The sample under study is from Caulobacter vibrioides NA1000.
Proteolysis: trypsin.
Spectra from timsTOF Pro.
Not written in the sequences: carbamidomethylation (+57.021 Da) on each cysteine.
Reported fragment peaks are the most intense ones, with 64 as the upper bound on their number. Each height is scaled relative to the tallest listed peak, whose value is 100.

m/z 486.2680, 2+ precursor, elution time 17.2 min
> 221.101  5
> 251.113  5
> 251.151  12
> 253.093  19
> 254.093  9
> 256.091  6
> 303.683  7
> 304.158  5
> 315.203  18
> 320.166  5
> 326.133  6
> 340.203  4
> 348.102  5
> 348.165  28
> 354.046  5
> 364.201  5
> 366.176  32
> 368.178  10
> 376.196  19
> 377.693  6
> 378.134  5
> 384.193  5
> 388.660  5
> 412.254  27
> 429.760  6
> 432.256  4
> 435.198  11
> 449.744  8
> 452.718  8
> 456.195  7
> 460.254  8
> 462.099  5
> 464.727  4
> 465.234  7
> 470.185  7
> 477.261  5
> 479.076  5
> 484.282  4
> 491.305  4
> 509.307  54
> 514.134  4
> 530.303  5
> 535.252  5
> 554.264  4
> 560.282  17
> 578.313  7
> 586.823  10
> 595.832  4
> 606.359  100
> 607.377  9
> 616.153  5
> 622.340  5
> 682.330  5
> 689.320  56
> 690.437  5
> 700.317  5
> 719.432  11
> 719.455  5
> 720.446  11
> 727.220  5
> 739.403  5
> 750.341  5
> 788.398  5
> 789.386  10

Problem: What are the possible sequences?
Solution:
- DHLPPPPAK: 0.99

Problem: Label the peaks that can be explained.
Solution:
internal-HL 251.151
b2 253.093
y6²⁺ 303.683
y3 315.203
b6-H2O²⁺ 320.166
b3-H2O 348.165
b3 366.176
b7²⁺ 377.693
y4 412.254
internal-PPPPA 460.254
parent-H2O²⁺ 477.261
y5 509.307
b5 560.282
y6 606.359

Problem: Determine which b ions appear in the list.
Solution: b2, b3, b5 and b7.